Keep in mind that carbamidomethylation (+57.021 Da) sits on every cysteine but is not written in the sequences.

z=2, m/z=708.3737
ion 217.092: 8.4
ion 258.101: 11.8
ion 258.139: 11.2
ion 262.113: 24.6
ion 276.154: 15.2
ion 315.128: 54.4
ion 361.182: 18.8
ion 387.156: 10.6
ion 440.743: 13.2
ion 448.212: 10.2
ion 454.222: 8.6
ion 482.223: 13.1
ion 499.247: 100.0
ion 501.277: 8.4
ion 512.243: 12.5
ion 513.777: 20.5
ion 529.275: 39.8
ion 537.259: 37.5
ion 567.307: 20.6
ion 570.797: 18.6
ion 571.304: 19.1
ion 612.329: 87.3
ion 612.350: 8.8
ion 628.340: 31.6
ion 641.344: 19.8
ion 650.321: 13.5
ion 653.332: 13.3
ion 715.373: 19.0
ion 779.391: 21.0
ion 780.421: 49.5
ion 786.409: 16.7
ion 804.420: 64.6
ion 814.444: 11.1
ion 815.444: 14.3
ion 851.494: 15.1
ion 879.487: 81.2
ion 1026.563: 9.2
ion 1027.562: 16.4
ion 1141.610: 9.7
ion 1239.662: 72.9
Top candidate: IAGEQLPAVFNVSA
Probability correct: 99%
Modifications: none
Theoretical neutral mass: 1414.7456 Da
Error: -9.0 ppm
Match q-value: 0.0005
Cleavage: one end was not made by the enzyme
Order taken from the database: I1-Q5, P7-A8, S13-A14
Annotated peaks: 258.139 -> y3-H2O | 276.154 -> y3 | 315.128 -> internal GEQ | 361.182 -> internal VFN | 448.212 -> internal FNVS | 482.223 -> b5-NH3 | 499.247 -> b5 | 529.275 -> internal PAVFN | 537.259 -> y5 | 612.329 -> b6 | 628.340 -> internal PAVFNV | 780.421 -> b8 | 786.409 -> y8-H2O | 804.420 -> y8 | 851.494 -> a9 | 879.487 -> b9 | 1026.563 -> b10 | 1027.562 -> y10-H2O | 1239.662 -> b12

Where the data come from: Enzyme used for proteolysis: trypsin.